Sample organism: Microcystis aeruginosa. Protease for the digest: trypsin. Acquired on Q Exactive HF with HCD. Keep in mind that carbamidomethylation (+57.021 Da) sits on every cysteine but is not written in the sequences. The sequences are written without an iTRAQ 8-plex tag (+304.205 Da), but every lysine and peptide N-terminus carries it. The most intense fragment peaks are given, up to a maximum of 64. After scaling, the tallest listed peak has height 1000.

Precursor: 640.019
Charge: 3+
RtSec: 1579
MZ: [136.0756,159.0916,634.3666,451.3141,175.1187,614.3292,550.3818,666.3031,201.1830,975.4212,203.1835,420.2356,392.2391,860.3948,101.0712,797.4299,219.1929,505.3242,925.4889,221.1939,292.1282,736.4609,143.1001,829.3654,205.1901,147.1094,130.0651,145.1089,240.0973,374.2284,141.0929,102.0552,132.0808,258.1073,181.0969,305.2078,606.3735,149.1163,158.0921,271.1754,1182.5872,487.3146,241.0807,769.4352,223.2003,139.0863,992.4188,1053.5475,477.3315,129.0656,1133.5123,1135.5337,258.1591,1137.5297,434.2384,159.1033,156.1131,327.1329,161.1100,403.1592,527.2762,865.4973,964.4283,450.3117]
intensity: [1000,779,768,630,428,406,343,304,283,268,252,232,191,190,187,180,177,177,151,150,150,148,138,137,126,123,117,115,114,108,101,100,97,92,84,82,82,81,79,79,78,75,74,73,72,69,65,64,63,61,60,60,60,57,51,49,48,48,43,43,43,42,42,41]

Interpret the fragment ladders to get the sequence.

Precursor record: m/z 640.019 | charge 3+ | neutral mass 1917.035 Da.

y series, reading in from the C-terminus, initial value water plus a proton (19.018):
y1 451.3141: +432.2963 = K(+304.21)
y2 550.3818: +99.0677 = V
y3 736.4609: +186.0791 = W
y4 865.4973: +129.0364 = E
Going from the last y ion to the whole peptide (MH+): 1052.55 = a gap that this step does not resolve

Series: b; read from: N-terminus; start: a proton (1.007):
b1 392.2391: +391.2318 = S with the terminal +304.21
b2 505.3242: +113.0851 = L/I
b3 634.3666: +129.0424 = E
b4 797.4299: +163.0633 = Y
b5 925.4889: +128.0590 = Q
b6 1053.5475: +128.0586 = Q
b7 1182.5872: +129.0397 = E
From the last b ion up to MH+ less water: 717.44 = a gap that this step does not resolve

Matched to SLEYQQEWVK, 1917.046 Da calc. Telling L from I takes more than these masses.

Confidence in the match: near certain, 99%
Fragment ions: {"451.3141": "y1", "550.3818": "y2", "736.4609": "y3", "865.4973": "y4", "392.2391": "b1", "505.3242": "b2", "634.3666": "b3", "797.4299": "b4", "925.4889": "b5", "1053.5475": "b6", "1182.5872": "b7", "487.3146": "b2-H2O", "477.3315": "a2", "606.3735": "a3", "769.4352": "a4", "240.0973": "QE-H2O internal", "258.1073": "QE internal", "292.1282": "YQ internal", "101.0712": "imm Q", "102.0552": "imm E", "136.0756": "imm Y", "159.0916": "imm W", "305.2078": "cleaved tag"}